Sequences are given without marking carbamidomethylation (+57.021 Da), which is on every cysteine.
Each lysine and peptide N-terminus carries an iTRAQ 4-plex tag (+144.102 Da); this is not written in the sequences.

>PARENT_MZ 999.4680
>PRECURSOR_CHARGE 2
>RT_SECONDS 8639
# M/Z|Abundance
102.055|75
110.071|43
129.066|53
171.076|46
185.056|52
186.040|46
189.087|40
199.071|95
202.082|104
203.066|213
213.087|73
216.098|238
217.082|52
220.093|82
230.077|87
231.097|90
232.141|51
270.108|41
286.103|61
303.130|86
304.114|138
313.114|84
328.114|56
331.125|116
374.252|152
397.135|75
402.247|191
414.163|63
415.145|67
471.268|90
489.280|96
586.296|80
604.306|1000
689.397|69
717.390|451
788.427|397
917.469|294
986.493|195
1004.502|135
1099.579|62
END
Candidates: {"SGLSDLAESLTNDTETNS": 0.99}
Modified residues: only the fixed ones
Formula: C77[13C]3H132N21[15N]O37
Mass error: +1.0 ppm
Matched intensity: 89%
Backbone bonds with an ion: 9 of 17
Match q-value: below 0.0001
Protein's organism: Mus musculus
Neutral mass: 1996.921 Da
Residues whose order the peaks leave open: G2-L3, L10-T16, N17-S18
Ions assigned: 102.055 is imm. E, 189.087 is internal-ES-CO, 199.071 is internal-ES-H2O, 202.082 is y(2)-H2O, 203.066 is y(2)-NH3, 213.087 is internal-TE-H2O, 216.098 is internal-TN, 217.082 is internal-ES, 220.093 is y(2), 230.077 is internal-ND, 231.097 is internal-TE, 232.141 is b(1), 303.130 is y(3)-H2O, 304.114 is y(3)-NH3, 313.114 is internal-TND-H2O, 331.125 is internal-TND, 374.252 is a(3), 402.247 is b(3), 471.268 is b(4)-H2O, 489.280 is b(4), 586.296 is b(5)-H2O, 604.306 is b(5), 689.397 is a(6), 717.390 is b(6), 788.427 is b(7), 917.469 is b(8), 986.493 is b(9)-H2O, 1004.502 is b(9), 1099.579 is b(10)-H2O

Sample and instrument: The sample was prepared from Mus musculus. The sample: material: primary astrocytes; extract: singly phosphorylated peptides; fraction: 2. Proteins were subjected to digestion with trypsin. Acquisition was done on Q Exactive.